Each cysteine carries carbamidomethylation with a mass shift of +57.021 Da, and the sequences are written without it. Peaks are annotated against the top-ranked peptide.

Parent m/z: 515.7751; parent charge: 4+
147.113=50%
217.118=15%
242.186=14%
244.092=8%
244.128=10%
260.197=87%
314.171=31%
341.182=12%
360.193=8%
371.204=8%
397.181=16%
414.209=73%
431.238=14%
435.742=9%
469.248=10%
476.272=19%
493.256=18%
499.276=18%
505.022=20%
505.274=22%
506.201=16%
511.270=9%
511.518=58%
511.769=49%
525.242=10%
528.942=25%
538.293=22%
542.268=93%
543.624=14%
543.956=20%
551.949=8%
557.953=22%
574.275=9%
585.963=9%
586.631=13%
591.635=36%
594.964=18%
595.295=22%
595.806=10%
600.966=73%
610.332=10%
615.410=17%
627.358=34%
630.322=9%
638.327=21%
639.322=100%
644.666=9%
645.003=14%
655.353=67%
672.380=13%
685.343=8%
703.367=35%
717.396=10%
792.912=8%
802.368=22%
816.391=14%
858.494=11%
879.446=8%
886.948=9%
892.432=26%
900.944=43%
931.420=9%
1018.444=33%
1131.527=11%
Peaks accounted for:
y1 +K: 147.11
y2 +L: 260.20
y4 +SE: 476.27
y9++: 538.29
y10++ +D: 595.81
y11++ +S: 639.32
y12++ +K: 703.37
y12+++: 469.25
b3 +(+43.01)-RVD: 414.21
b4 +Q: 542.27
b5 +L: 655.35
b7++ +KS: 435.74
b8++ +D: 493.26
b13++: 792.91
b13+++: 528.94
b14+++ +S: 557.95
b15++ +E: 900.94
b15+++: 600.97
y2-H2O: 242.19
y5-NH3: 574.28
b3-NH3: 397.18
b4-NH3: 525.24
b5-NH3: 638.33
b15-NH3++: 892.43
a5: 627.36
p-H2O++++: 511.27
p-NH3++++: 511.52
internal DQ: 244.09
p-NH3++++ M+1: 511.77
Suggested sequence: (+43.01)-RVDQLKSDQSRLDSELK, firm, 99%
Chemical formula: C84H146N28O32
Calculated monoisotopic mass: 2059.0658 Da
Matched intensity: 66%
Cleavages seen: 10 of 16
Precursor neutral mass: 2059.071 Da
Order taken from the database: R1-D3, Q9-D13

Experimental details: Sample origin: Homo sapiens. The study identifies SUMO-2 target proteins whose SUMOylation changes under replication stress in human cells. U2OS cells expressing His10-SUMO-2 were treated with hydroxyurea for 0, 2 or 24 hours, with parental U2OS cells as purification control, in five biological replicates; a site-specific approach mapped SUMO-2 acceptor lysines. Proteolysis was carried out with trypsin. Fragmented by HCD.